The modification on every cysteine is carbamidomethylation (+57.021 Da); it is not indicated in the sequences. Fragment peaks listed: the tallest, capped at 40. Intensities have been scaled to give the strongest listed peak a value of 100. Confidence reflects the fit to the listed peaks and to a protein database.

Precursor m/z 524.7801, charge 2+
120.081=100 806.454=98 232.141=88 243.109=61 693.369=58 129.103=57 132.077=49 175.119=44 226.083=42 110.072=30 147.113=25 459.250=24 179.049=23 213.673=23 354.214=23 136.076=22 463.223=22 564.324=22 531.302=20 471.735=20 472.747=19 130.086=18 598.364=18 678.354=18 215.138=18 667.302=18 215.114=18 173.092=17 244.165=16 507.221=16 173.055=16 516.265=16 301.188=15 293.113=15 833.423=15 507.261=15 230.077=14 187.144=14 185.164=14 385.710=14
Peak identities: 147.113: y1 +K, 564.324: y4 +NFR, 693.369: y5 +E, 806.454: y6 +L, 243.109: b2 +NQ, 129.103: y1-H2O, 130.086: y1-NH3, 459.250: y7-NH3++, 226.083: b2-NH3, 215.114: a2, 516.265: precursor-NH3++, 120.081: F immonium
Candidate sequences: {"NQLENFRK": "98%"}
Mods: none
Calculated mass: 1047.5461 Da
Error: -0.5 ppm

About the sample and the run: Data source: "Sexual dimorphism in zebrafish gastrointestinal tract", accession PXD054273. Material from Danio rerio was analysed. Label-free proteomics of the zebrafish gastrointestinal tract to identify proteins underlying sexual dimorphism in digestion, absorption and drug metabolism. Sample conditions: material: gastrointestinal tract. Digestion: trypsin. Spectra were acquired by HCD fragmentation; the instrument was Q Exactive HF.